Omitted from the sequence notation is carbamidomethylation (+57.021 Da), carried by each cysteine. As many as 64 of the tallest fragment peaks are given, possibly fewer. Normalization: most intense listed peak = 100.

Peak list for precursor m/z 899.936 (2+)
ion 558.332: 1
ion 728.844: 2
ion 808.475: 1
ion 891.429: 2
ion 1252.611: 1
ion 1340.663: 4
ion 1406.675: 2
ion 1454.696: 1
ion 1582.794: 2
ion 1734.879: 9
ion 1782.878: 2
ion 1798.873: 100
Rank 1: SELEEQQM(ox)HLNVGLR
Reliability: fairly confident, 90%
PTMs: oxidation on M8 | Elemental formula: C74H123N23O27S | Explained intensity: 86% | Backbone bonds with an ion: 4 of 14 | Protein's organism: Mus musculus
Peak annotations:
ion 558.332: 1 [y_5]
ion 728.844: 2 [unknown]
ion 808.475: 1 [y_7]
ion 891.429: 2 [parent-NH3 2+]
ion 1252.611: 1 [unknown]
ion 1340.663: 4 [y_11]
ion 1406.675: 2 [unknown]
ion 1454.696: 1 [unknown]
ion 1582.794: 2 [y_13]
ion 1734.879: 9 [unknown]
ion 1782.878: 2 [unknown]
ion 1798.873: 100 [parent]

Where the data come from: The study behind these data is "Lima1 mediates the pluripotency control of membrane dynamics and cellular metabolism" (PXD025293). This one is from Mus musculus. Sample details: treatment: proximity-dependent biotinylation of Lima1 interactors; extract: anti-biotin antibody enrichment of biotinylated peptides. Digest: trypsin. The experiment used timsTOF Pro as its mass spectrometer. Charge deconvolution was applied to those fragments whose charge was readable.